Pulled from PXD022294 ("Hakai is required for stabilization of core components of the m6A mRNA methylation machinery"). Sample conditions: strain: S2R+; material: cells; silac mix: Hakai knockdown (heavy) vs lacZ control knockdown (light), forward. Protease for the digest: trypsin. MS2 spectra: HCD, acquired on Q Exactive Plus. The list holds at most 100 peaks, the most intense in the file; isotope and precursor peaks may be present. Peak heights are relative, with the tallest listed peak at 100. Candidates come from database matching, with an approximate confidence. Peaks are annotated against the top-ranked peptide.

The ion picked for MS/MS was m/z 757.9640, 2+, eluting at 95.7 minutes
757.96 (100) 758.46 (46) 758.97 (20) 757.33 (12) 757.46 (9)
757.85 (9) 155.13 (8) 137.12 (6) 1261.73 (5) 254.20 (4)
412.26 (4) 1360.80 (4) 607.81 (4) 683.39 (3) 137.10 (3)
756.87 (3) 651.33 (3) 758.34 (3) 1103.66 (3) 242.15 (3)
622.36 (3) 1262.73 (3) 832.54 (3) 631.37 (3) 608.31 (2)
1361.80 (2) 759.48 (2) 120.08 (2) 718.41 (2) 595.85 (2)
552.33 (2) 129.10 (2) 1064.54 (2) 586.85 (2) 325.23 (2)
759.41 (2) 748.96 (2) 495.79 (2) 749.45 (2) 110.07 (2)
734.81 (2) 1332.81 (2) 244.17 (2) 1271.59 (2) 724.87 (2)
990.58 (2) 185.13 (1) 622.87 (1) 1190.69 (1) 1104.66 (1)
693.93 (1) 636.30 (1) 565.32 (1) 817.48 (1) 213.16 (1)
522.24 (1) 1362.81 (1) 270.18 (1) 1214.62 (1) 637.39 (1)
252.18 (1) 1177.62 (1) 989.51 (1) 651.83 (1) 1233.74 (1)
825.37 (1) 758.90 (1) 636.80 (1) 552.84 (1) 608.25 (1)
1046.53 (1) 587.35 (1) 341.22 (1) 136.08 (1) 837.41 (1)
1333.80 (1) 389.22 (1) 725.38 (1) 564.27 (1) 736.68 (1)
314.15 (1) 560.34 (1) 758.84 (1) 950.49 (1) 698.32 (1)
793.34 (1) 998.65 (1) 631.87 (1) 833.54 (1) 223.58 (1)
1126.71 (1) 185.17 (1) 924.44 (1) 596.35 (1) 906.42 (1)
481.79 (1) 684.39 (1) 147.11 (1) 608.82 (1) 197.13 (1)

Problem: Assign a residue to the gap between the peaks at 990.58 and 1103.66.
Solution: Between the peaks lies a gap of 113.08, matching leucine or isoleucine (L/I), for which the residue mass is 113.08.

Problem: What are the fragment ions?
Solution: 120.08: imm. F; 137.12: y1-18; 155.13: y1; 185.13: AL internal; 242.15: b3; 254.20: y2; 325.23: y3; 389.22: b4; 412.26: y4; 495.79: b9^2; 552.33: b10^2; 552.84: b10^2 isotope; 586.85: b11-18^2; 587.35: b11-18^2 isotope; 595.85: b11^2; 596.35: b11^2 isotope; 622.36: b12-18^2; 622.87: b12-18^2 isotope; 631.37: b12^2; 631.87: b12^2 isotope; 637.39: y11^2; 683.39: b6; 684.39: b6 isotope; 693.93: y12^2; 748.96: precursor-18^2; 749.45: precursor-18^2 isotope; 757.96: precursor^2; 758.46: precursor^2 isotope; 758.97: precursor^2 2nd isotope; 832.54: y8; 833.54: y8 isotope; 990.58: b9; 998.65: y9; 1103.66: b10; 1104.66: b10 isotope; 1126.71: y10; 1190.69: b11; 1233.74: a12; 1261.73: b12; 1262.73: b12 isotope; 1332.81: a13; 1333.80: a13 isotope; 1360.80: b13; 1361.80: b13 isotope; 1362.81: b13 2nd isotope

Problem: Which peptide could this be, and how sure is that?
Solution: GALFQR[+10.0083]PPLISAVK[+8.0142] [0.99]

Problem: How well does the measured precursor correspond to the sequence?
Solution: Using the theoretical m/z of 757.9623, one obtains an error of +2.3 ppm.

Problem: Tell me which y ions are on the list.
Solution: y1, y2, y3, y4, y8, y9, y10, y11 and y12.

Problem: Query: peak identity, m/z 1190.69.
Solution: m/z 1190.69 is identified as b11, representing the first 11 residues (GALFQRPPLIS), charge 1+.